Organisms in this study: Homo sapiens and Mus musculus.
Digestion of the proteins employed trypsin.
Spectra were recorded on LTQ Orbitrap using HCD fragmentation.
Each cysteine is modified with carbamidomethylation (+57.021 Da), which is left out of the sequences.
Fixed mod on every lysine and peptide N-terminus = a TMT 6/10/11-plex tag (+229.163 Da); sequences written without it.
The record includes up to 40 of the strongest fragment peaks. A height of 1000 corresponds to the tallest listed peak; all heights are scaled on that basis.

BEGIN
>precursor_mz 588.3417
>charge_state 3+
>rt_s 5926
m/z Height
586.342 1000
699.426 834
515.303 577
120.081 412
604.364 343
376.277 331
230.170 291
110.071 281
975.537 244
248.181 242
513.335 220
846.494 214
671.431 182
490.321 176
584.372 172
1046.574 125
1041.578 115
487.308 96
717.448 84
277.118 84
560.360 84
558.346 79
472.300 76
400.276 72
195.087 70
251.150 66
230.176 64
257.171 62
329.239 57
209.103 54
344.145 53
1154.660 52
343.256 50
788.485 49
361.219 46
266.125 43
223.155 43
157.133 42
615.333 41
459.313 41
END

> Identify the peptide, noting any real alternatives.
1. LENLFEALNNK, 0.99

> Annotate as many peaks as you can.
ion	m/z
y1+	376.28
y2+	490.32
y3+	604.36
y4+	717.45
y5+	788.49
b1+	343.26
b2+	472.30
b3+	586.34
b4+	699.43
b5+	846.49
b6+	975.54
b7+	1046.57
a3+	558.35
a4+	671.43
int FE	277.12
immonium F	120.08
intact tag	230.17

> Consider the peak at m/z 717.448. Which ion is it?
Assignment for m/z 717.448: y4+, i.e. the last 4 residues (LNNK), charge 1+.

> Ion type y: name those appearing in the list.
y1, y2, y3, y4 and y5.

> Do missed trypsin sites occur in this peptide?
No site was missed.